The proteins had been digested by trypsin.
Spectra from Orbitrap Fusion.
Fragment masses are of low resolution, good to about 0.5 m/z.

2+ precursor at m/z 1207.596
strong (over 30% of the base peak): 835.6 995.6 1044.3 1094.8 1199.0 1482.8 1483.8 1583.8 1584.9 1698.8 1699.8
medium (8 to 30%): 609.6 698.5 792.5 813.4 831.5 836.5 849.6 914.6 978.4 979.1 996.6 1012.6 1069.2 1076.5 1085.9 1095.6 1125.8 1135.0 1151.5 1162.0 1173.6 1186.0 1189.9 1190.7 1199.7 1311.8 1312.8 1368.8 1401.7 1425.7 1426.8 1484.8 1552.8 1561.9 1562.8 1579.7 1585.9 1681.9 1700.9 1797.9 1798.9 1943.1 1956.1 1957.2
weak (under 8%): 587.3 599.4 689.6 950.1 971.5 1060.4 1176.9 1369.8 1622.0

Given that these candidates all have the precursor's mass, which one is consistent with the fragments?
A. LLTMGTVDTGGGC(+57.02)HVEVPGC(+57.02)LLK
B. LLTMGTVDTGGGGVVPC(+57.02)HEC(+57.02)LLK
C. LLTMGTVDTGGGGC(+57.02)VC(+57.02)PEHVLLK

LLTMGTVDTGGGGC(+57.02)VC(+57.02)PEHVLLK, choice C. Matching b and y ions: 17 for A, 17 for B and 23 for C.

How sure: secure, 99%
Explained peaks: 1583.8 -> y15, 1584.9 -> y15 13C, 1094.8 -> y9 or y21 2+, 835.6 -> y7, 1482.8 -> y14, 1698.8 -> y16, 1483.8 -> y14 13C, 995.6 -> y8, 1199.0 -> precursor-H2O 2+, 1044.3 -> y20 2+, 1426.8 -> y13 13C, 1368.8 -> y12, 1425.7 -> y13, 836.5 -> y7 13C, 698.5 -> b7-H2O, 831.5 -> b8, 1312.8 -> y11 13C, 1798.9 -> y17 13C, 1311.8 -> y11, 996.6 -> y8 13C, 813.4 -> b8-H2O, 1797.9 -> y17, 1579.7 -> b16, 609.6 -> y5, 914.6 -> b9-H2O, 1401.7 -> b15-H2O, 1681.9 -> y16-NH3, 1957.2 -> y19 13C, 1956.1 -> y19, 792.5 -> y15 2+, 950.1 -> y18 2+, 1369.8 -> y12 13C, 971.5 -> b10-H2O, 599.4 -> b6-H2O